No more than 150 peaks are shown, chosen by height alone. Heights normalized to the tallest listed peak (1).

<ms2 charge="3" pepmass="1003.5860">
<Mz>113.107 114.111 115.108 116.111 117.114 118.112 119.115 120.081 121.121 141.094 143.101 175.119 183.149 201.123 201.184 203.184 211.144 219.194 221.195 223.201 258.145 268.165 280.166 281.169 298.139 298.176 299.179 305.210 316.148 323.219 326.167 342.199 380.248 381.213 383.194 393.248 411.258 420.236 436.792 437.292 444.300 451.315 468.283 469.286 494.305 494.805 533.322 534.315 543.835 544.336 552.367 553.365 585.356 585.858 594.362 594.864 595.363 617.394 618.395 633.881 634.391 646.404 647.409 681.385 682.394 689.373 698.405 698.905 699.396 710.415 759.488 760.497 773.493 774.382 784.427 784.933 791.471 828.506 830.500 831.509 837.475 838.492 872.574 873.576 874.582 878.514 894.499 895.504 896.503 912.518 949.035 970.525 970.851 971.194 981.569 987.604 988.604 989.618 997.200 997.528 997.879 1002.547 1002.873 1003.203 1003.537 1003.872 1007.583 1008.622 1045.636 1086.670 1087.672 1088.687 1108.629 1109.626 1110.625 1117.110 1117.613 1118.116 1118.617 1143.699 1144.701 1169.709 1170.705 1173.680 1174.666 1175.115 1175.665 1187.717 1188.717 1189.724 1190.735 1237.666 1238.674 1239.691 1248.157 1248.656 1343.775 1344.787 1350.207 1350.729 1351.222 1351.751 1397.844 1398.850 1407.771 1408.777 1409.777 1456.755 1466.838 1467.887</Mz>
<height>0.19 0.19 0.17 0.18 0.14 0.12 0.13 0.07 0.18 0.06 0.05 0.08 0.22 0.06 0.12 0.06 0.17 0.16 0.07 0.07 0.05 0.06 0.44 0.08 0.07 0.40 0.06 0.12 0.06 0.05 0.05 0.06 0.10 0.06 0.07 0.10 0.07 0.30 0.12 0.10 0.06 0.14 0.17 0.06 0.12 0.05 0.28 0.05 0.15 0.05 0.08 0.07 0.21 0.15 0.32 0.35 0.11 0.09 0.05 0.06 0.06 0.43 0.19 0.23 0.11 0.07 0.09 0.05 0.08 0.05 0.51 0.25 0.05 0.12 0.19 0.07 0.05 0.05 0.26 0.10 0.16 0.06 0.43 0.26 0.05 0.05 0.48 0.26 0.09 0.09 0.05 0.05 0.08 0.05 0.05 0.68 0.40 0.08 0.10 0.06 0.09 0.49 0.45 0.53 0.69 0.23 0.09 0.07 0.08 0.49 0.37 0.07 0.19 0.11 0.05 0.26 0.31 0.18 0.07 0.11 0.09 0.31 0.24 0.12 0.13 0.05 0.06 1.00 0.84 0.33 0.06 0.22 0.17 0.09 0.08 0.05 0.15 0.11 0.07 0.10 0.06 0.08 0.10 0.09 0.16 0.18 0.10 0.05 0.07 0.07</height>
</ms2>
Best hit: (itraq8)-DILLLDVTPLSLGVETLGGVM(ox)TK(itraq8)
Assignment confidence: 99%
Theoretical neutral mass: 3007.7340 Da
Error: +0.7 ppm
Share of listed intensity explained: 60%
From protein: Chaperone protein dnaK (dnaK, A0T0H7)
Residues: 383-405
Taxon: Phaeodactylum tricornutum
Measured neutral mass: 3007.736 Da
Order not fixed by the main ion series: P9-L10, S11-L17, G18-V20
Fragment annotation:
* 113.11 = reporter
* 114.11 = reporter
* 115.11 = reporter
* 116.11 = reporter
* 117.11 = reporter
* 118.11 = reporter
* 119.12 = reporter
* 121.12 = reporter
* 183.15 = internal-PL-CO
* 201.12 = internal-VT
* 211.14 = internal-PL
* 258.15 = internal-SLG
* 280.17 = internal-VTP-H2O
* 281.17 = internal-VTP-H2O isotope
* 298.14 = internal-DVT-H2O
* 298.18 = internal-VTP
* 299.18 = internal-VTP isotope
* 305.21 = whole tag
* 316.15 = internal-DVT
* 342.20 = internal-LLD
* 411.26 = internal-VTPL
* 420.24 = b1
* 451.32 = y1
* 468.28 = internal-PLSLG
* 469.29 = internal-PLSLG isotope
* 533.32 = b2
* 552.37 = y2
* 646.40 = b3
* 647.41 = b3 isotope
* 681.39 = y3-H2O
* 682.39 = y3-H2O isotope
* 699.40 = y3
* 759.49 = b4
* 760.50 = b4 isotope
* 837.48 = y5-H2O
* 872.57 = b5
* 873.58 = b5 isotope
* 874.58 = b5 2nd isotope
* 894.50 = y6-H2O
* 895.50 = y6-H2O isotope
* 896.50 = y6-H2O 2nd isotope
* 912.52 = y6
* 987.60 = b6
* 988.60 = b6 isotope
* 1007.58 = y7-H2O
* 1086.67 = b7
* 1087.67 = b7 isotope
* 1108.63 = y8-H2O
* 1109.63 = y8-H2O isotope
* 1110.63 = y8-H2O 2nd isotope
* 1117.11 = y19-NH3++
* 1117.61 = y19-NH3++ isotope
* 1118.12 = y19-NH3++ 2nd isotope
* 1118.62 = y19-NH3++ 3rd isotope
* 1169.71 = b8-H2O
* 1170.71 = b8-H2O isotope
* 1173.68 = y20-NH3++
* 1187.72 = b8
* 1188.72 = b8 isotope
* 1189.72 = b8 2nd isotope
* 1190.74 = b8 3rd isotope
* 1237.67 = y9-H2O
* 1238.67 = y9-H2O isotope
* 1397.84 = b10
* 1398.85 = b10 isotope

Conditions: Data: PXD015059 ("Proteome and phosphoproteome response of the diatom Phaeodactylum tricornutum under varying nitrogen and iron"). The sample analysed here came from Phaeodactylum tricornutum. Sample details: material: cells. Peptides were generated by digestion with trypsin. Acquisition was done on LTQ Orbitrap Velos.